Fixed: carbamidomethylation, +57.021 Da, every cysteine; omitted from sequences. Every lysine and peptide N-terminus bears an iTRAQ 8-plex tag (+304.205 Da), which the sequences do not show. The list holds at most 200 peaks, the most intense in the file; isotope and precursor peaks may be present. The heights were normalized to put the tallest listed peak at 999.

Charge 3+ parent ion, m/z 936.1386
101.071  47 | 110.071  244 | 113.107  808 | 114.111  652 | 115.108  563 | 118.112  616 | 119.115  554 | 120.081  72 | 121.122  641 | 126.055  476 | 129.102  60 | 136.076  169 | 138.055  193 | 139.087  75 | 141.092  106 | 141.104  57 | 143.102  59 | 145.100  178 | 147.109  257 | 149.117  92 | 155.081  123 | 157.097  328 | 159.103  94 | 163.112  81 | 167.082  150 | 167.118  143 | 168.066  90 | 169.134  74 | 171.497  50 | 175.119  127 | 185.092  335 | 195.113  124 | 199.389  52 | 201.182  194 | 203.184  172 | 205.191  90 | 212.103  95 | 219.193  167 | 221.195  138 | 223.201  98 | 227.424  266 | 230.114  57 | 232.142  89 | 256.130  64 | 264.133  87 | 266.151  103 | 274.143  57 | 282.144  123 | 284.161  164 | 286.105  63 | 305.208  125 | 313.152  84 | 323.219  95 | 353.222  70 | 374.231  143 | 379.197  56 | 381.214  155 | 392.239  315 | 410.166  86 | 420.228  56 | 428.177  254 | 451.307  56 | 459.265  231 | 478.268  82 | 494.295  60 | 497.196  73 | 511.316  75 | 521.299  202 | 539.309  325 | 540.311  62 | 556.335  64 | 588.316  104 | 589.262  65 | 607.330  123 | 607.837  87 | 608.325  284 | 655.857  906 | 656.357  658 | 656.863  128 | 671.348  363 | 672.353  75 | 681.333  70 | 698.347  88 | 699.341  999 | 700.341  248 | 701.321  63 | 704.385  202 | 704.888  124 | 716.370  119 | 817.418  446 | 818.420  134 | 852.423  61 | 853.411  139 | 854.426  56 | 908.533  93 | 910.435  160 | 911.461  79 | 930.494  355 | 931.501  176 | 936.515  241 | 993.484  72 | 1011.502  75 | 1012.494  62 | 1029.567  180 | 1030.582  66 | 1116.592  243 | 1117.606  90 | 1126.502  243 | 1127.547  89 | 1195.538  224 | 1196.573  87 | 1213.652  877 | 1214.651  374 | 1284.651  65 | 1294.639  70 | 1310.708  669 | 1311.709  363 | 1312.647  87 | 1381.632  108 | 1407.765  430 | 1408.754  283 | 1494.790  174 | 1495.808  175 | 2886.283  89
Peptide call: SFCPGGTDSVSPPPSVITQENLGR, near certain
Calculated monoisotopic mass: 2805.3910 Da | Precursor mass error: +1.1 ppm | Explained intensity: 73% | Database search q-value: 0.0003 | Neutral mass: 2805.394 Da
Peak identities: 101.071 imm Q, 113.107 reporter ion, 114.111 reporter ion, 115.108 reporter ion, 118.112 reporter ion, 119.115 reporter ion, 121.122 reporter ion, 155.081 internal PG, 157.097 internal SP-CO, 167.082 internal SP-H2O, 167.118 internal PP-CO, 175.119 y1, 185.092 internal SP, 195.113 internal PP, 212.103 internal PGG, 230.114 internal TQ, 232.142 y2, 264.133 internal SPP-H2O, 266.151 internal VSP-H2O, 282.144 internal SPP, 284.161 internal VSP, 313.152 internal PGGT, 379.197 internal SPPP, 381.214 internal VSPP, 392.239 b1, 428.177 internal PGGTD, 459.265 y4, 478.268 internal PPPSV, 494.295 internal PPSVI, 511.316 a2, 521.299 b2-H2O, 539.309 b2, 540.311 b2 iso1, 588.316 y5, 607.330 y11++, 607.837 y11++ iso1, 655.857 y12++, 656.357 y12++ iso1, 656.863 y12++ iso2, 671.348 a3, 672.353 a3 iso1, 681.333 b3-H2O, 698.347 y6-H2O, 699.341 b3, 700.341 b3 iso1, 704.385 y13++, 704.888 y13++ iso1, 716.370 y6, 817.418 y7, 818.420 y7 iso1, 853.411 b5, 910.435 b6, 930.494 y8, 931.501 y8 iso1, 993.484 b7-H2O, 1011.502 b7, 1029.567 y9, 1116.592 y10, 1126.502 b8, 1195.538 b9-H2O, 1213.652 y11, 1214.651 y11 iso1, 1310.708 y12, 1311.709 y12 iso1, 1381.632 b11-H2O, 1407.765 y13, 1494.790 y14

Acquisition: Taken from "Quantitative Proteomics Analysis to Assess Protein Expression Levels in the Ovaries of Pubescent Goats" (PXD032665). Biological source: Capra hircus. Sample conditions: strain: Anhui white goat; material: ovary; itraq mix: prepubertal and pubertal ovaries. The protease here was trypsin. Acquisition instrument: Q Exactive HF.